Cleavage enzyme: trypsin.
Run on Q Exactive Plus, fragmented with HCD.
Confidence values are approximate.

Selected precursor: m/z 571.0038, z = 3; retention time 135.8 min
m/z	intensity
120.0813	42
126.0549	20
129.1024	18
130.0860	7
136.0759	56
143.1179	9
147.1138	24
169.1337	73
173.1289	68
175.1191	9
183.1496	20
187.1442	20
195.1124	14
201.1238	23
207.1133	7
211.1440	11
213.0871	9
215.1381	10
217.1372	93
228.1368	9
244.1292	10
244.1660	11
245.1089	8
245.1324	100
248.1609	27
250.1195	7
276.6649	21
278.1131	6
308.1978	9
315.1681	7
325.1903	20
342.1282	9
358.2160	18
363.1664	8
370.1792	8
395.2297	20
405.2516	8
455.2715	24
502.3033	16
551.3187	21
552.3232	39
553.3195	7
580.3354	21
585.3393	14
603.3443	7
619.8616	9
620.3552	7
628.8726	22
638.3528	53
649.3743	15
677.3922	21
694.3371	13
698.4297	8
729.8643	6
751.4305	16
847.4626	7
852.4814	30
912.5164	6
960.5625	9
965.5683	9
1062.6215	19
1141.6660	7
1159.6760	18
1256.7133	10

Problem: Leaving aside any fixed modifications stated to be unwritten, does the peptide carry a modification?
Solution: Negative.

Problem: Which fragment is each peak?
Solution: Imm-F (120.0813), y1-H2O (129.1024), y1-NH3 (130.0860), y1 (147.1138), internal IS-CO (173.1289), internal LP-CO (183.1496), internal LT-CO (187.1442), internal PP (195.1124), internal IS (201.1238), internal LP (211.1440), internal LT (215.1381), a2 (217.1372), internal SGV (244.1292), b2 (245.1324), y2 (248.1609), internal LPP (308.1978), b3 (358.2160), y3 (395.2297), internal LPPP (405.2516), b4 (455.2715), internal PPPPL (502.3033), y5 (551.3187), b5 (552.3232), y11++ (580.3354), y12-H2O++ (619.8616), y12-NH3++ (620.3552), y12++ (628.8726), y6 (638.3528), b6 (649.3743), y13++ (677.3922), y7 (751.4305), y8 (852.4814), b9 (960.5625), y9 (965.5683), y10 (1062.6215), y11-H2O (1141.6660), y11 (1159.6760), y12 (1256.7133)

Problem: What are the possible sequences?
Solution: LMLPPPPLTISGVFTK
Estimated probability: 0.99